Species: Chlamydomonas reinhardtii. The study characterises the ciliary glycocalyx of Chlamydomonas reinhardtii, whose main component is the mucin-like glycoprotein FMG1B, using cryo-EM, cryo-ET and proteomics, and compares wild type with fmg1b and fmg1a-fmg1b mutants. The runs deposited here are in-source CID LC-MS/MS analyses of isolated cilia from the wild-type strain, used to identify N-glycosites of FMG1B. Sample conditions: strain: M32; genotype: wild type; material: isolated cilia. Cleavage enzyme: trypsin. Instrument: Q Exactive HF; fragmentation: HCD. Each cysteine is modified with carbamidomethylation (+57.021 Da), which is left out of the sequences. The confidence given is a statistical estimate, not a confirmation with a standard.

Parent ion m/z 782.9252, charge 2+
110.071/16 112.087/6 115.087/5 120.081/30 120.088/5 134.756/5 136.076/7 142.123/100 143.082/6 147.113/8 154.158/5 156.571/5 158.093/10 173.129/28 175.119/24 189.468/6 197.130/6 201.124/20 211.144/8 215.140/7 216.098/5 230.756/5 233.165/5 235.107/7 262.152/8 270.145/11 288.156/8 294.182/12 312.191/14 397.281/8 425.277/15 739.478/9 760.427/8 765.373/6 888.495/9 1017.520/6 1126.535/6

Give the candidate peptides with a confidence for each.
SLSFLEQTVNALSR
Confidence: 99%

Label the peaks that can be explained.
120.081: immonium F, 173.129: a2, 175.119: y1, 201.124: b2, 270.145: b3-H2O, 158.093: y1-NH3, 888.495: y8, 760.427: y7, 288.156: b3, 262.152: y2, 112.087: immonium R-NH3

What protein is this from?
Kinesin-like protein KLP1 (KLP1, P46870), residues 267 to 280; it is shared, with other genes numbering 1.

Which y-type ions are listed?
y1, y2, y7 and y8.

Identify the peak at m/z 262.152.
m/z 262.152, ion y2, the last 2 residues (SR), charge 1+.

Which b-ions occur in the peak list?
b2 and b3.